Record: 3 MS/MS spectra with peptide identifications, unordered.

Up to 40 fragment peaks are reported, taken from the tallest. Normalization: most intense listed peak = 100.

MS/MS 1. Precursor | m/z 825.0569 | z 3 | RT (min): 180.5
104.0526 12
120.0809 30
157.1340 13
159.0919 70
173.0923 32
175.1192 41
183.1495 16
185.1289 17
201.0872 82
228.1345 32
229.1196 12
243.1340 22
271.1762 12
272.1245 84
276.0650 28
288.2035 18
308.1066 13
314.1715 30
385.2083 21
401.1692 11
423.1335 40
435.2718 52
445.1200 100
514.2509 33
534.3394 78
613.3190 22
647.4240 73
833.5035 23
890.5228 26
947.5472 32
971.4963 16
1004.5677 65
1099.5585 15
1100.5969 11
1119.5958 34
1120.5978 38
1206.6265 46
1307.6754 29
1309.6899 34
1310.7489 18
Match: AEALEVFC(cam)DMTSDGGGWIVFLR, probability 99%
Explained peaks: 272.1245 is b3; 201.0872 is b2; 534.3394 is y4; 647.4240 is y5; 159.0919 is imm. W; 1004.5677 is y9; 435.2718 is y3; 1206.6265 is y11; 175.1192 is y1; 423.1335 is internal FC(cam)D; 1120.5978 is y10 isotope; 1119.5958 is y10; 514.2509 is b5; 947.5472 is y8; 173.0923 is a2; 314.1715 is internal EAL; 120.0809 is imm. F; 1307.6754 is y12; 276.0650 is internal C(cam)D; 890.5228 is y7; 833.5035 is y6; 243.1340 is internal LE; 613.3190 is b6; 385.2083 is b4; 288.2035 is y2; 185.1289 is internal AL; 308.1066 is internal FC(cam); 157.1340 is internal AL-CO; 104.0526 is imm. M; 271.1762 is y2-NH3; 229.1196 is internal EV

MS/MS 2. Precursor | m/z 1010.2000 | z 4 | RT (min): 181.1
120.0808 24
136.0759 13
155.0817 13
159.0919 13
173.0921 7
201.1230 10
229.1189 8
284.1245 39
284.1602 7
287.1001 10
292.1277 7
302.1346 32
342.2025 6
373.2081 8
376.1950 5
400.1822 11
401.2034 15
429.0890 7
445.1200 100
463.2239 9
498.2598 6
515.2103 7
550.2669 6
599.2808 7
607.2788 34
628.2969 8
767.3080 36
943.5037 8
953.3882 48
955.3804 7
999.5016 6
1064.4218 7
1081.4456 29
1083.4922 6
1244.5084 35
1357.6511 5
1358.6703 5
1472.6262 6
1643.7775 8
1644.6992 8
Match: ATEVPVSWESFNNGDC(cam)FILDLGNDIYQWC(cam)GSSSNR, probability 90%
Explained peaks: 953.3882 is y8; 284.1245 is b3-H2O; 767.3080 is y7; 1244.5084 is y10; 607.2788 is y6; 302.1346 is b3; 1081.4456 is y9; 120.0808 is imm. F; 401.2034 is b4; 136.0759 is imm. Y; 155.0817 is b2-H2O; 159.0919 is imm. W; 400.1822 is internal DLGN; 287.1001 is internal NGD; 201.1230 is internal EV-CO; 463.2239 is y4; 229.1189 is internal EV; 373.2081 is a4; 173.0921 is b2; 599.2808 is internal PVSWE; 292.1277 is internal YQ; 1064.4218 is y9-NH3; 284.1602 is internal PVS; 1472.6262 is y12; 342.2025 is internal ILD; 550.2669 is y5; 498.2598 is b5; 376.1950 is y3

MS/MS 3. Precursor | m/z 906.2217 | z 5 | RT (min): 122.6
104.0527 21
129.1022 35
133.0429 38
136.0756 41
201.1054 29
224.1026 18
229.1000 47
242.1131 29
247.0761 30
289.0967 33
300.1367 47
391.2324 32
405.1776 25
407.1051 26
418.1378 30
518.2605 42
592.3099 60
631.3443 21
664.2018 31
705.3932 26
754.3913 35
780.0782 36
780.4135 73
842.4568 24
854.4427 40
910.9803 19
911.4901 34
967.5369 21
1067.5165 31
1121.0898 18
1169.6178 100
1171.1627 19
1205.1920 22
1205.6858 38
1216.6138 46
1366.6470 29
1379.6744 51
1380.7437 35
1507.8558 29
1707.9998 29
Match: MDC(cam)QEC(cam)PEGYRVTYTPMAPGSYLISIKYGGPYHIGGSPFK, probability 90%
Explained peaks: 1169.6178 is y22++; 780.4135 is y22+++ isotope; 592.3099 is y6; 1379.6744 is y13; 300.1367 is internal PMA; 229.1000 is internal PM; 1216.6138 is y12; 518.2605 is y5-NH3; 136.0756 is imm. Y; 854.4427 is y16++; 133.0429 is imm. C(cam); 780.0782 is y22+++; 754.3913 is y14++; 129.1022 is y1-H2O; 911.4901 is y17++ isotope; 289.0967 is internal C(cam)Q; 391.2324 is y3; 664.2018 is b5; 247.0761 is b2; 418.1378 is internal C(cam)QE; 201.1054 is internal PM-CO; 242.1131 is internal PGS; 705.3932 is y7; 407.1051 is b3; 405.1776 is internal PGSY; 842.4568 is y8; 631.3443 is internal PGSYLI; 104.0527 is imm. M; 967.5369 is y18++; 910.9803 is y17++; 1121.0898 is y21++; 224.1026 is internal PGS-H2O

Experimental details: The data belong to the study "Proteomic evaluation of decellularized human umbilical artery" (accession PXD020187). Source species: Homo sapiens. Conditions of this sample: material: umbilical artery; treatment: decellularized (CHAPS then SDS detergent). Digestion enzyme: trypsin. Setup: LTQ, HCD.